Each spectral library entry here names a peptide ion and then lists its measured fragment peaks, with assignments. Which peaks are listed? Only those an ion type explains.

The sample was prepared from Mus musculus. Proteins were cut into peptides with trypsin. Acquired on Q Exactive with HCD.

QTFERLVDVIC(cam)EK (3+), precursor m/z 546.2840
1) 120.081 <460> = F immonium
2) 129.102 <215> = y(1)-H2O
3) 130.086 <133> = y(1)-NH3
4) 133.043 <108> = C(cam) immonium
5) 147.113 <236> = y(1)
6) 212.102 <135> = b(2)-H2O
7) 258.145 <149> = y(2)-H2O
8) 276.157 <205> = y(2)
9) 322.663 <97> = b(5)-H2O++
10) 436.188 <424> = y(3)
11) 486.251 <495> = b(8)-H2O++
12) 535.780 <153> = b(9)-H2O++
13) 540.278 <999> = p-H2O+++
14) 549.268 <371> = y(4)
15) 645.297 <429> = b(5)-NH3
16) 648.337 <210> = y(5)
17) 704.371 <306> = y(11)++
18) 754.897 <126> = y(12)++
19) 758.387 <200> = b(6)-NH3
20) 763.359 <425> = y(6)
21) 972.487 <136> = b(8)-NH3
Reliability: 0.99